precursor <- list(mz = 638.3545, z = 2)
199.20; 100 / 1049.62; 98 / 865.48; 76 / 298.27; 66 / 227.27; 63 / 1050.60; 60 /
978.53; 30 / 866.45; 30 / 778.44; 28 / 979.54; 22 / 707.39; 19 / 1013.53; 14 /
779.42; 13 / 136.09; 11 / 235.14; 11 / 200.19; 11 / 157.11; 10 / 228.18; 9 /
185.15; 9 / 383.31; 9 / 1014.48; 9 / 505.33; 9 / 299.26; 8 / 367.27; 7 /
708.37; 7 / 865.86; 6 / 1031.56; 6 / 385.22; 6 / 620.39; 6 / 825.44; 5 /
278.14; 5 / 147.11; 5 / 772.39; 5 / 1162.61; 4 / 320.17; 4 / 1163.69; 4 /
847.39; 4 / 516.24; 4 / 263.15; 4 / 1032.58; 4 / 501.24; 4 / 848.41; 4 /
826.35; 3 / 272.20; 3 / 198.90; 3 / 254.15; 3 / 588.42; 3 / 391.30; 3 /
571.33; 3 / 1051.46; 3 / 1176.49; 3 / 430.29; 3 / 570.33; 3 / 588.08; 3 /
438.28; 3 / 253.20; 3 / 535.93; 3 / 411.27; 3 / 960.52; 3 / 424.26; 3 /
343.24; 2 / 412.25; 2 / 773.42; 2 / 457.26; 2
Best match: LIALSASDNLMK - 99%
Molecular formula: C55H98N14O18S
Monoisotopic mass: 1274.6904 Da
Precursor error: +3.2 ppm
Protein match: Putative [LysW]-L-2-aminoadipate/[LysW]-L-glutamate phosphate reductase (lysY, A9A1K6)
Position in protein: 307-318
Observed mass: 1274.694 Da
What each peak is:
| m/z | ion |
|---|---|
| 199.20 | a2 |
| 1049.62 | y10 |
| 865.48 | y8 |
| 298.27 | b3 |
| 227.27 | b2 |
| 1050.60 | y10+i |
| 978.53 | y9 |
| 778.44 | y7 |
| 979.54 | y9+i |
| 707.39 | y6 |
| 779.42 | y7+i |
| 383.31 | a4 |
| 505.33 | y4 |
| 708.37 | y6+i |
| 1031.56 | y10-H2O |
| 620.39 | y5 |
| 278.14 | y2 |
| 147.11 | y1 |
| 1162.61 | y11 |
| 847.39 | y8-H2O |
| 391.30 | y3 |
| 411.27 | b4 |
| 960.52 | y9-H2O |

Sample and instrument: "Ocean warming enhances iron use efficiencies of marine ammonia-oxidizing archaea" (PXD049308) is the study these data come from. organism=Nitrosopumilus maritimus SCM1. Sample details: strain: SCM1; material: whole cells; medium: trace metal clean medium with 1 mM ammonia. Digested with trypsin. The measurements were made on Orbitrap Fusion. Fragment masses are of low resolution, good to about 0.5 m/z.